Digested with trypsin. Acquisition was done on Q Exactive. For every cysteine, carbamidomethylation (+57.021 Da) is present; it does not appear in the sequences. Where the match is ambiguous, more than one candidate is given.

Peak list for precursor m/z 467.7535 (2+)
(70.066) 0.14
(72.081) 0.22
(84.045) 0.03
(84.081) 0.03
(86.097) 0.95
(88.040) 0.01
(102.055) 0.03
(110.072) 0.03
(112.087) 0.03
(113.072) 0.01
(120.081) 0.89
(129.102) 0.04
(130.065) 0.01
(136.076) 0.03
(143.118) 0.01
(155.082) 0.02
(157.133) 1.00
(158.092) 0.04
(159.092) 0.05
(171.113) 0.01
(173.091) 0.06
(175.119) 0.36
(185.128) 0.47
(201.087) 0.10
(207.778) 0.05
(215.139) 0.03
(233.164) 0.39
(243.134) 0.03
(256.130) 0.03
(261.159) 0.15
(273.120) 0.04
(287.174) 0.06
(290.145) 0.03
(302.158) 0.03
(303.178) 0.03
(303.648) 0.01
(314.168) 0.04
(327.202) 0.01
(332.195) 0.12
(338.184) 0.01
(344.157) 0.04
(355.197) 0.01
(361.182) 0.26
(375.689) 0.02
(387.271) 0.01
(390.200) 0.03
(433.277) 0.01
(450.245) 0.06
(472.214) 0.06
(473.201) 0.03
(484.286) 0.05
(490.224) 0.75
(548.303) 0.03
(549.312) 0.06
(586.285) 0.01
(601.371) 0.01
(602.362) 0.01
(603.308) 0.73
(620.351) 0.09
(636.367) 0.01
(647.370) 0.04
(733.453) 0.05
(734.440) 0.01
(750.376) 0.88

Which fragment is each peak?
- 175.119: y1 +R
- 290.145: y2 +D
- 361.182: y3 +A
- 490.224: y4 +E
- 603.308: y5 +L
- 302.158: y5²⁺
- 750.376: y6 +F
- 375.689: y6²⁺
- 185.128: b2 +AL
- 332.195: b3 +F
- 158.092: y1-NH3
- 273.120: y2-NH3
- 344.157: y3-NH3
- 472.214: y4-H2O
- 473.201: y4-NH3
- 586.285: y5-NH3
- 157.133: a2
- 173.091: internal EA-CO
- 201.087: internal EA
- 215.139: internal LE-CO
- 233.164: internal LF-CO
- 243.134: internal LE
- 261.159: internal LF
- 314.168: internal LEA
- 390.200: internal FLE
- 84.045: imm(E-H2O)
- 86.097: imm(L/I)
- 88.040: imm(D)
- 102.055: imm(E)
- 112.087: imm(R-NH3)
- 120.081: imm(F)

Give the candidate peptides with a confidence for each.
ALFLEADR
How sure: 99%
Close rivals: none

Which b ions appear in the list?
b2 and b3.

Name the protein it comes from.
Peptidase M16 (RAM_05840, A0A9R0U6M0), residues 102 to 109.

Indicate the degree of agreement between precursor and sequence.
That is an error of +0.5 ppm, since the calculated m/z is 467.7533.